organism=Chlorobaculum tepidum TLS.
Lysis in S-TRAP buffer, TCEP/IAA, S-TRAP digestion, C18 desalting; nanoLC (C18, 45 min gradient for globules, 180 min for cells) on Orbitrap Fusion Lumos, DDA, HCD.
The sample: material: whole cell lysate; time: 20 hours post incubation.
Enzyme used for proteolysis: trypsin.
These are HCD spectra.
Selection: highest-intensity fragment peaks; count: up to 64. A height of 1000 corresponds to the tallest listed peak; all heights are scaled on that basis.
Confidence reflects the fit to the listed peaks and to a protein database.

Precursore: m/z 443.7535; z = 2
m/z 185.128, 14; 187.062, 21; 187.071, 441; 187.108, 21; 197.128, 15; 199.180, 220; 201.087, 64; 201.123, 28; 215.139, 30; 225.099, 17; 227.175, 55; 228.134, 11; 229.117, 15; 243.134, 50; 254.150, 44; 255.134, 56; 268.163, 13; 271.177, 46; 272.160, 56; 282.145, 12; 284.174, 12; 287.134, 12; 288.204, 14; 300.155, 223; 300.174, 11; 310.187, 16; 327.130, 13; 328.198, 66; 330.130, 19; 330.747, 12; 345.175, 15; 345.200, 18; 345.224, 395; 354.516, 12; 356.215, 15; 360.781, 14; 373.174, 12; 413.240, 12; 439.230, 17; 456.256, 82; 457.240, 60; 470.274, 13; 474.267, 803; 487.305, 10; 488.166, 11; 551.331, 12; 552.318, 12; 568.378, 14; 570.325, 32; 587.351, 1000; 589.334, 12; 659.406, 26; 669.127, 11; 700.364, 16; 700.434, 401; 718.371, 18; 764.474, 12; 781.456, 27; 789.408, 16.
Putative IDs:
- DALIEGLR	near certain, 99%
Modified residues: none; Chemical formula: C38H67N11O13; Calculated monoisotopic mass: 885.4920 Da; Precursor mass error: +0.5 ppm; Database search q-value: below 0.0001; Protein's organism: Chlorobaculum tepidum
Peak identities:
m/z 185.128, 14 "internal-AL"; 187.062, 21 "?"; 187.071, 441 "b2"; 187.108, 21 "?"; 197.128, 15 "?"; 199.180, 220 "internal-LI-CO"; 201.087, 64 "?"; 201.123, 28 "?"; 215.139, 30 "internal-IE-CO"; 225.099, 17 "?"; 227.175, 55 "internal-LI"; 228.134, 11 "?"; 229.117, 15 "?"; 243.134, 50 "internal-IE"; 254.150, 44 "?"; 255.134, 56 "?"; 268.163, 13 "?"; 271.177, 46 "y2-NH3"; 272.160, 56 "a3"; 282.145, 12 "b3-H2O"; 284.174, 12 "?"; 287.134, 12 "?"; 288.204, 14 "y2"; 300.155, 223 "b3"; 300.174, 11 "?"; 310.187, 16 "?"; 327.130, 13 "?"; 328.198, 66 "y3-NH3"; 330.130, 19 "?"; 330.747, 12 "?"; 345.175, 15 "?"; 345.200, 18 "?"; 345.224, 395 "y3"; 354.516, 12 "?"; 356.215, 15 "internal-LIE"; 360.781, 14 "?"; 373.174, 12 "?"; 413.240, 12 "b4"; 439.230, 17 "?"; 456.256, 82 "y4-H2O"; 457.240, 60 "y4-NH3"; 470.274, 13 "?"; 474.267, 803 "y4"; 487.305, 10 "?"; 488.166, 11 "?"; 551.331, 12 "?"; 552.318, 12 "?"; 568.378, 14 "?"; 570.325, 32 "y5-NH3"; 587.351, 1000 "y5"; 589.334, 12 "?"; 659.406, 26 "?"; 669.127, 11 "?"; 700.364, 16 "?"; 700.434, 401 "y6"; 718.371, 18 "?"; 764.474, 12 "?"; 781.456, 27 "?"; 789.408, 16 "?".